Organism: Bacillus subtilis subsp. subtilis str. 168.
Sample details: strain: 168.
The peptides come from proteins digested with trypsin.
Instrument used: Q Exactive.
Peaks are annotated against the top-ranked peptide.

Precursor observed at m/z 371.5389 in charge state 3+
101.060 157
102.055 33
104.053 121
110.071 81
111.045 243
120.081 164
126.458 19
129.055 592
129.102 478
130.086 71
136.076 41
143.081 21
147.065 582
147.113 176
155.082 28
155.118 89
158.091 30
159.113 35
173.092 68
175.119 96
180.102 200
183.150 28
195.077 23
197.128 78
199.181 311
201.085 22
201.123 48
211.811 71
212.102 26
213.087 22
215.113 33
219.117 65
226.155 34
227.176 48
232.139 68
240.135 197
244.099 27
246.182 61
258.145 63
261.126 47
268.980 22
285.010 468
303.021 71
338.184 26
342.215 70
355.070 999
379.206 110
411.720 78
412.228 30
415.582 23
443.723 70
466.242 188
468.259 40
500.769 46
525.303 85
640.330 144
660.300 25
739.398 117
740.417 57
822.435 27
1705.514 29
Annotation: 104.053 is imm M | 129.102 is y1-18 | 130.086 is y1-17 | 136.076 is imm Y | 147.113 is y1 | 199.181 is a2 | 227.176 is b2 | 411.720 is y7-64(2+) | 443.723 is y7(2+) | 525.303 is y4 | 640.330 is y5 | 739.398 is y6 | 822.435 is y7-64
Proposed peptides:
  IIM(+15.99)VDSYKK	95%
  LIM(+15.99)VDSYKK	5%
I/L variants: identical fragment masses.
Molecular formula: C50H85N11O15S
Monoisotopic mass: 1111.5947 Da
Mass error: +0.1 ppm
Share of listed intensity explained: 24%
Bonds covered: 5 of 8
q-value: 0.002
Protein: Surfactin synthase subunit 3 (srfAC, Q08787)
Protein positions: 1143-1151
Order not fixed by the main ion series: S6-K8